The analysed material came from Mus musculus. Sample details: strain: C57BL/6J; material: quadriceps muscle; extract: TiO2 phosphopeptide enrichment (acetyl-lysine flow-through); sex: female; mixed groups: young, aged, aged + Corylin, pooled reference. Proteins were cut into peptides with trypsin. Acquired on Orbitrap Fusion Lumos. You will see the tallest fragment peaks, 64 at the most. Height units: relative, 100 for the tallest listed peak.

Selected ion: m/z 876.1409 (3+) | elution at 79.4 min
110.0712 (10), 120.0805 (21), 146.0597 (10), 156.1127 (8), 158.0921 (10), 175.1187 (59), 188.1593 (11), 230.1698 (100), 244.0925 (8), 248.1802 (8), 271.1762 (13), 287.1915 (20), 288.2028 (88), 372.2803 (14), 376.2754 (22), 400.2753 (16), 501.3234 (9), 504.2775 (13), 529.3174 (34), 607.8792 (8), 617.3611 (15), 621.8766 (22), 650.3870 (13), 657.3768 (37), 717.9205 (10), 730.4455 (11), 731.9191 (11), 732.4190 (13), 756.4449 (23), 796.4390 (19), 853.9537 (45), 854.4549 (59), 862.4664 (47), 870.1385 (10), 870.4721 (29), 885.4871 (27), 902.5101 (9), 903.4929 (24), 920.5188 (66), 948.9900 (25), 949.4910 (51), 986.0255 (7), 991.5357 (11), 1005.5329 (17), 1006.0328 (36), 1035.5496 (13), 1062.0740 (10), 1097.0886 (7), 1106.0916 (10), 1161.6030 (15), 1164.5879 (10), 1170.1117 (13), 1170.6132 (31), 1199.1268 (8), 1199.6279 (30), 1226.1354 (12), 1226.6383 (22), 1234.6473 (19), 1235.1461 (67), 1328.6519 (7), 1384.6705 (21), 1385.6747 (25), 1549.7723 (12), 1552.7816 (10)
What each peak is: 175.1187 is y1, 288.2028 is y2, 504.2775 is y4, 617.3611 is y5, 730.4455 is y6, 920.5188 is y7, 1035.5496 is y8, 1164.5879 is y9, 1384.6705 is y11, 1170.6132 is y17^2, 287.1915 is b1, 400.2753 is b2, 529.3174 is b3, 657.3768 is b4, 756.4449 is b5, 885.4871 is b6, 621.8766 is b7^2, 650.3870 is b8^2, 731.9191 is b9^2, 796.4390 is b10^2, 853.9537 is b11^2, 948.9900 is b12^2, 1005.5329 is b13^2, 1062.0740 is b14^2, 1170.1117 is b16^2, 158.0921 is y1-NH3, 271.1762 is y2-NH3, 902.5101 is y7-H2O, 903.4929 is y7-NH3, 862.4664 is y12-H2O^2, 1161.6030 is b16-NH3^2, 372.2803 is a2, 501.3234 is a3, 870.1385 is p-H2O^3, 870.4721 is p-NH3^3, 230.1698 is tag ion, 732.4190 is b9^2+i, 854.4549 is b11^2+i, 949.4910 is b12^2+i, 1006.0328 is b13^2+i, 1385.6747 is y11+i
Assignment: [TMT6plex]-GLEQVEK[TMT6plex]GYEDW[Trp->Kynurenin]LLSEIR
Assignment confidence: highly likely, 90%
Other possibilities: none found
Modified residues: a TMT 6/10/11-plex tag on the N-terminus, a TMT 6/10/11-plex tag on K7 and oxidation to kynurenine on W12; Monoisotopic mass: 2625.4056 Da; Precursor error: -1.8 ppm; Matched intensity: 77%; Cleavages seen: 16 of 17; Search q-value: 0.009; Source protein: Alpha-actinin-3 (Actn3, O88990); Position in protein: 383-400; Organism: Mus musculus; Order not fixed by the main ion series: S15-E16